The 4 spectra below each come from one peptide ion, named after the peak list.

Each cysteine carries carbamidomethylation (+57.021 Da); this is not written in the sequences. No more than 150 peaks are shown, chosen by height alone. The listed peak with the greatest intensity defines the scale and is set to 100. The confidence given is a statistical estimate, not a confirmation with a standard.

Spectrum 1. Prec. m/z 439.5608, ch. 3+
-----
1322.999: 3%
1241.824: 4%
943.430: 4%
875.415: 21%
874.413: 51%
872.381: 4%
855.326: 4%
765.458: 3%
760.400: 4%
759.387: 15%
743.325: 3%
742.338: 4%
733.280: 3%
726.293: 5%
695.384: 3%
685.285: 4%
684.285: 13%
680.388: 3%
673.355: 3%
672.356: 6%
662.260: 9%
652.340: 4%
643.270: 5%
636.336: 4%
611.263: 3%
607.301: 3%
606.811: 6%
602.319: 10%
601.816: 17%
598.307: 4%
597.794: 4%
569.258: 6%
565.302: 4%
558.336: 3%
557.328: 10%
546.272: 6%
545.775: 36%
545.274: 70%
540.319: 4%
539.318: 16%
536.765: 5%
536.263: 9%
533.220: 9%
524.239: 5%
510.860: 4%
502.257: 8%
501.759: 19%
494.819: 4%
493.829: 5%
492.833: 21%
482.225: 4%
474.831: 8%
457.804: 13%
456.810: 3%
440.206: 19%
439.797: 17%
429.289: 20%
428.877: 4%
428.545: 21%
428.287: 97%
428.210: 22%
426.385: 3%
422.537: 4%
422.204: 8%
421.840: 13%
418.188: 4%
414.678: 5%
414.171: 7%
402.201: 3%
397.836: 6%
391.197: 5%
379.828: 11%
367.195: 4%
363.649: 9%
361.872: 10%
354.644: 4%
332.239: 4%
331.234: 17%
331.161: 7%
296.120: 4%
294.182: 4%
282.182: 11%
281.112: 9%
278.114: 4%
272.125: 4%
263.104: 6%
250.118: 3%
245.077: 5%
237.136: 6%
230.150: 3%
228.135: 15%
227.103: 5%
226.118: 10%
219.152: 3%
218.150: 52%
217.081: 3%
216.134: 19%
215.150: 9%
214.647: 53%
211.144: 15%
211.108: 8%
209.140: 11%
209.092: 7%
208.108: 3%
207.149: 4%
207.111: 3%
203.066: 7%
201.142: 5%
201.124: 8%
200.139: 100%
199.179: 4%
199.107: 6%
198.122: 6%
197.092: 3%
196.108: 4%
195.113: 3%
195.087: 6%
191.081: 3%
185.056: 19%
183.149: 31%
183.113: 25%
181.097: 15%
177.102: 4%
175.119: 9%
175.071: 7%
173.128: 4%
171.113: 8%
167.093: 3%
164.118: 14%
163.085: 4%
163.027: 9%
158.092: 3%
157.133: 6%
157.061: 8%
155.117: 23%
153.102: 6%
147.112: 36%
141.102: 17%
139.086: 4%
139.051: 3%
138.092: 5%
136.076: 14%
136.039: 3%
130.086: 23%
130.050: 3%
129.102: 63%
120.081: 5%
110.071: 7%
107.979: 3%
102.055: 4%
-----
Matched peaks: imm(E) at 102.055 | y1-H2O at 129.102 | y1-NH3 at 130.086 | y1 at 147.112 | int. DS-CO at 175.071 | int. PL-CO at 183.149 | int. DS-H2O at 185.056 | int. SK-H2O at 198.122 | int. EP-CO at 199.107 | a2 at 200.139 | y2-NH3 at 201.124 | a2 isotope at 201.142 | int. DS at 203.066 | int. EP-H2O at 209.092 | b2-NH3 at 211.108 | int. PL at 211.144 | y4²⁺ at 214.647 | y4²⁺ isotope at 215.150 | int. SK at 216.134 | int. DE-CO at 217.081 | y2 at 218.150 | y2 isotope at 219.152 | int. EP at 227.103 | b2 at 228.135 | int. DE at 245.077 | int. PLA at 282.182 | int. SKD at 331.161 | y3 at 331.234 | y3 isotope at 332.239 | y4 at 428.287 | y4 isotope at 429.289 | y9²⁺ at 501.759 | y9²⁺ isotope at 502.257 | y5-H2O at 539.318 | y5-H2O isotope at 540.319 | y10²⁺ at 545.274 | y10²⁺ isotope at 545.775 | y10²⁺ 2nd isotope at 546.272 | y5 at 557.328 | y5 isotope at 558.336 | y11²⁺ at 601.816 | y11²⁺ isotope at 602.319 | y6 at 672.356 | y6 isotope at 673.355 | b7-H2O at 742.338 | b7-NH3 at 743.325 | y7 at 759.387 | y8 at 874.413 | y8 isotope at 875.415
First choice: NLSKDSDEPLAK 0.99
Chemical formula: C55H93N15O22
Error: -1.1 ppm
Matched intensity: 59%
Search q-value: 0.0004

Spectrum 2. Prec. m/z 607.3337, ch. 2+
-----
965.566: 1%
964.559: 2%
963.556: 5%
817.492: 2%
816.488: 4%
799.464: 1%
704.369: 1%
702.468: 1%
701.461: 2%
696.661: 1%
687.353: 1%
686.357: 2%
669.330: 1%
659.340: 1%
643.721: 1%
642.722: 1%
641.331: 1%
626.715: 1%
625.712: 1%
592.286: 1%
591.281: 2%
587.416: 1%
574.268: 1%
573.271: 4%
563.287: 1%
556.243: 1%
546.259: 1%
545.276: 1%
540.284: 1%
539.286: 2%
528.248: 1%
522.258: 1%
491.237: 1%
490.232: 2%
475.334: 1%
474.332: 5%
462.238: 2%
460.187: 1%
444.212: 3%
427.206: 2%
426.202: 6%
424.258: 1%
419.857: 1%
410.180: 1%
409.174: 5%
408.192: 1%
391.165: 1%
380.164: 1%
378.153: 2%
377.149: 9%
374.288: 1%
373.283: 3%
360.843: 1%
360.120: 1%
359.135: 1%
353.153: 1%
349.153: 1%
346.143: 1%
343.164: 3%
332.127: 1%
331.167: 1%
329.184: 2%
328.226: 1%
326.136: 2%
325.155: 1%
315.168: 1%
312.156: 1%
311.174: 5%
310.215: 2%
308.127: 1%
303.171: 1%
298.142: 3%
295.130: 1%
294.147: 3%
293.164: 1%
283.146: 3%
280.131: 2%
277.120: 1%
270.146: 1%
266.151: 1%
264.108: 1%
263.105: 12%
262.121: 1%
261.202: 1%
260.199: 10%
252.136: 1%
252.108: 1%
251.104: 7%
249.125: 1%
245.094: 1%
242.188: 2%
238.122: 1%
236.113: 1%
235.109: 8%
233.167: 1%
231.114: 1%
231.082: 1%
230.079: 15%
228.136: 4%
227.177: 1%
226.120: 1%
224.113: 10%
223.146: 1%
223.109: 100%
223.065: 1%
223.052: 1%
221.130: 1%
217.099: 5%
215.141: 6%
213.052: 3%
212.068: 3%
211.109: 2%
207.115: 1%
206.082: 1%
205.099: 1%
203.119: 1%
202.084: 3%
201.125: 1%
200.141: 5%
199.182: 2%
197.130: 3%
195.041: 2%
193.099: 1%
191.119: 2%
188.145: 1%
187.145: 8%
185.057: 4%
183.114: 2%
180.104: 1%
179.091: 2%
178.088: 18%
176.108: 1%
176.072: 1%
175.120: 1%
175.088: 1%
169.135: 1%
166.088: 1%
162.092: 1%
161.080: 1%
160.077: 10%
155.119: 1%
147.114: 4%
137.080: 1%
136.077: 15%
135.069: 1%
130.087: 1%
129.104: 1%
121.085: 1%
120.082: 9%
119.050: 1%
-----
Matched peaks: imm(F) at 120.082 | imm(F) isotope at 121.085 | y1-H2O at 129.104 | y1-NH3 at 130.087 | imm(Y) at 136.077 | imm(Y) isotope at 137.080 | y1 at 147.114 | int. IT-CO at 187.145 | int. IT-H2O at 197.130 | int. IL-CO at 199.182 | int. NI-CO at 200.141 | int. DN-CO at 202.084 | int. IT at 215.141 | a2 at 223.109 | a2 isotope at 224.113 | int. IL at 227.177 | int. NI at 228.136 | int. DN at 230.079 | int. DN isotope at 231.082 | int. FD-CO at 235.109 | int. FD-CO isotope at 236.113 | y2-H2O at 242.188 | b2 at 251.104 | b2 isotope at 252.108 | y2 at 260.199 | y2 isotope at 261.202 | int. FD at 263.105 | int. FD isotope at 264.108 | int. ITI-H2O at 310.215 | int. NIT-H2O at 311.174 | int. ITI at 328.226 | int. NIT at 329.184 | int. DNI at 343.164 | y3 at 373.283 | y3 isotope at 374.288 | int. FDN at 377.149 | int. FDN isotope at 378.153 | b3-H2O at 380.164 | int. DNIT at 444.212 | y4 at 474.332 | y4 isotope at 475.334 | int. FDNI at 490.232 | int. FDNI isotope at 491.237 | y5 at 587.416 | y6 at 701.461 | y6 isotope at 702.468 | y7-NH3 at 799.464 | y7 at 816.488 | y7 isotope at 817.492 | y8 at 963.556 | y8 isotope at 964.559 | y8 2nd isotope at 965.566
First choice: SYFDNITILK 0.99
Chemical formula: C57H88N12O17
Error: +11.4 ppm
Matched intensity: 66%
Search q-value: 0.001

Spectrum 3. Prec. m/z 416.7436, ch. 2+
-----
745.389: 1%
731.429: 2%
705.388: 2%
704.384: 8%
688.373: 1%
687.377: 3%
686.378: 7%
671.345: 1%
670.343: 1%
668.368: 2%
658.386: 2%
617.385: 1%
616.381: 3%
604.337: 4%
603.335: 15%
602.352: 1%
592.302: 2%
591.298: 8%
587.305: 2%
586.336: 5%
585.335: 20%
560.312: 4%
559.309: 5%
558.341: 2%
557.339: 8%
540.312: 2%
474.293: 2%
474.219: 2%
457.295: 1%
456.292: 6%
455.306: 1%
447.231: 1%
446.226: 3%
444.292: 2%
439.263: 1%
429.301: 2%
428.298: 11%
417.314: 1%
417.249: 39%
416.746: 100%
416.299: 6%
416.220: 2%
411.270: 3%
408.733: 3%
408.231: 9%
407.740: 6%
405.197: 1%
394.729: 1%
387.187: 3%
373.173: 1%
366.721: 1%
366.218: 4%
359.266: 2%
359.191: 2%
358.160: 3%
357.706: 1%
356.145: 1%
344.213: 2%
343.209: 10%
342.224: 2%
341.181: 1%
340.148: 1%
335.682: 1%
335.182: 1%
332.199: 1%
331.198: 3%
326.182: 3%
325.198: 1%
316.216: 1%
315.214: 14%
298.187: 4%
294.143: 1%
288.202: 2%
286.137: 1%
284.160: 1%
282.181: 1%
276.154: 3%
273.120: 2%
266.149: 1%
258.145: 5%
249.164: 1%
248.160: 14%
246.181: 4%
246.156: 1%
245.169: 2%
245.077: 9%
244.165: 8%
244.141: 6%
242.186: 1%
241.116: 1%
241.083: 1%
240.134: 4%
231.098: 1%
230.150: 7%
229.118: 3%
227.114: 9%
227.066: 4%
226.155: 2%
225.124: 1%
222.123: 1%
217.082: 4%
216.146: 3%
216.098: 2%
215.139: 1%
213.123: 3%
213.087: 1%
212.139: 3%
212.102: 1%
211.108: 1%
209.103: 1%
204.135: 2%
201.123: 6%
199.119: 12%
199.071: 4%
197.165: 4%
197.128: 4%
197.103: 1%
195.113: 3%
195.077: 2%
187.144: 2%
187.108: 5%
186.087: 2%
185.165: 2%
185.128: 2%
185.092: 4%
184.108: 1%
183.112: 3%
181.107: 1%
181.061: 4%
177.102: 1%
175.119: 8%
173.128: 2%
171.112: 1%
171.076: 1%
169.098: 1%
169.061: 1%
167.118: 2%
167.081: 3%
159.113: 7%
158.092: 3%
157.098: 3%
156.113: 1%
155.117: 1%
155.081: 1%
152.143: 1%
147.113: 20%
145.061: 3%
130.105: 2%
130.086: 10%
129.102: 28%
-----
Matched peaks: y1-H2O at 129.102 | y1-NH3 at 130.086 | y1-H2O isotope at 130.105 | y1 at 147.113 | b2-H2O at 212.139 | b2-NH3 at 213.123 | b2 at 230.150 | y2 at 246.181 | a3 at 331.198 | a3 isotope at 332.199 | int. EDL-H2O at 340.148 | b3-H2O at 341.181 | y6-NH3²⁺ at 357.706 | int. EDL at 358.160 | b3 at 359.191 | y3 at 359.266 | y6²⁺ at 366.218 | y6²⁺ isotope at 366.721 | int. KED at 373.173 | prec-H2O²⁺ at 407.740 | prec-NH3²⁺ at 408.231 | prec-NH3²⁺ isotope at 408.733 | prec²⁺ at 416.746 | prec²⁺ isotope at 417.249 | a4 at 446.226 | a4 isotope at 447.231 | b4 at 474.219 | y4 at 474.293 | a5 at 559.309 | a5 isotope at 560.312 | b5 at 587.305 | y5 at 603.335 | y5 isotope at 604.337 | b6-H2O at 668.368 | b6 at 686.378 | b6 isotope at 687.377 | y6 at 731.429
First choice: TKEDLVK 0.98
Chemical formula: C36H65N9O13
Error: +3.0 ppm
Matched intensity: 46%
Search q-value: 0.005

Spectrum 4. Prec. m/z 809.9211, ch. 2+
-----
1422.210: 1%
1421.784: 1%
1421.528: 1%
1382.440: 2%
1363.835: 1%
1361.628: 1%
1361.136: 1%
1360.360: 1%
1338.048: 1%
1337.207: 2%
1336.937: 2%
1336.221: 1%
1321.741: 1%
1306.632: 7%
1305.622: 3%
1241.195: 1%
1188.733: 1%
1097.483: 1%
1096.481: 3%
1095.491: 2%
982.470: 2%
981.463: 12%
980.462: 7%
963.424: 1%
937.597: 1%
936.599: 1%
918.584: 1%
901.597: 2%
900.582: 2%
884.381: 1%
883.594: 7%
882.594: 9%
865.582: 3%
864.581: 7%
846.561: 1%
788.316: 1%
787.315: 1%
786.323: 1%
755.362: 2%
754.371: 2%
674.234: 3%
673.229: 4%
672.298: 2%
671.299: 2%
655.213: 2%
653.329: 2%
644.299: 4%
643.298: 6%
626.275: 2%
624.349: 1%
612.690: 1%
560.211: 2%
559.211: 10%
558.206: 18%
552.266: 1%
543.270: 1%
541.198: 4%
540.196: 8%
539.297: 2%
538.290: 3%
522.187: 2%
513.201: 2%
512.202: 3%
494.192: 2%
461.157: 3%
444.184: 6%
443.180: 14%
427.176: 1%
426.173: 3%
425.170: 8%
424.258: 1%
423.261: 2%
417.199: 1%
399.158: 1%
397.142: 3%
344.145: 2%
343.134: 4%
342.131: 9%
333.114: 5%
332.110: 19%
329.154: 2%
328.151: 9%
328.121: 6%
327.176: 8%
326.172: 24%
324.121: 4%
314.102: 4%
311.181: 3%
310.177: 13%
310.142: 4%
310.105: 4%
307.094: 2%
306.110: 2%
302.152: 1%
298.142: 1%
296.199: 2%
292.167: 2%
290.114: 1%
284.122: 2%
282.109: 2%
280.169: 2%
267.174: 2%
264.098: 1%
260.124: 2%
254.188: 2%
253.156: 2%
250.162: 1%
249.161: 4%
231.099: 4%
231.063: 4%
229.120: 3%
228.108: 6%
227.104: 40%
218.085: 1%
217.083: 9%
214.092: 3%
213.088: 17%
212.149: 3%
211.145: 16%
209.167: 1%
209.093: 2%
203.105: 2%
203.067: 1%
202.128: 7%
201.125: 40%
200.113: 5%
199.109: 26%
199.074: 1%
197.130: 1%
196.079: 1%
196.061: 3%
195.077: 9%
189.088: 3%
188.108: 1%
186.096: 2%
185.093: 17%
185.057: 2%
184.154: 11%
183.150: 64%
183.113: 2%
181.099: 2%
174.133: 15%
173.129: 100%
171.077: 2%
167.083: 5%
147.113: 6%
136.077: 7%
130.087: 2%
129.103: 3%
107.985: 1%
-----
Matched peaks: y1-H2O at 129.103 | y1-NH3 at 130.087 | imm(Y) at 136.077 | y1 at 147.113 | a2 at 173.129 | a2 isotope at 174.133 | b2-H2O at 183.113 | b2 at 201.125 | b2 isotope at 202.128 | y2-H2O at 292.167 | b3-H2O at 296.199 | int. PET-H2O at 310.142 | y2 at 310.177 | y2 isotope at 311.181 | int. TDD-H2O at 314.102 | int. DPE-H2O at 324.121 | int. PID at 326.172 | int. PID isotope at 327.176 | int. PET at 328.151 | int. PET isotope at 329.154 | int. TDD at 332.110 | int. TDD isotope at 333.114 | int. DPE at 342.131 | int. DPE isotope at 343.134 | int. DDL at 344.145 | y3 at 423.261 | int. DPET at 443.180 | int. DPET isotope at 444.184 | int. ETDD at 461.157 | y4 at 538.290 | y4 isotope at 539.297 | int. PIDPE at 552.266 | int. PETDD at 558.206 | int. PETDD isotope at 559.211 | int. PETDD 2nd isotope at 560.211 | y5 at 653.329 | y6 at 754.371 | y8-NH3 at 963.424 | y8 at 980.462 | y9 at 1095.491 | y11 at 1305.622
First choice: SLLPIDPETDDLYK 0.99
Chemical formula: C73H115N15O26
Error: +8.6 ppm
Matched intensity: 45%
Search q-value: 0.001

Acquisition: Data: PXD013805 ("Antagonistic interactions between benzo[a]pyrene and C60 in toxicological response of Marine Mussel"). The sample analysed here came from Mytilus galloprovincialis. Recorded for this sample: material: digestive gland. Enzyme used for proteolysis: trypsin. The instrument was LTQ Orbitrap Velos.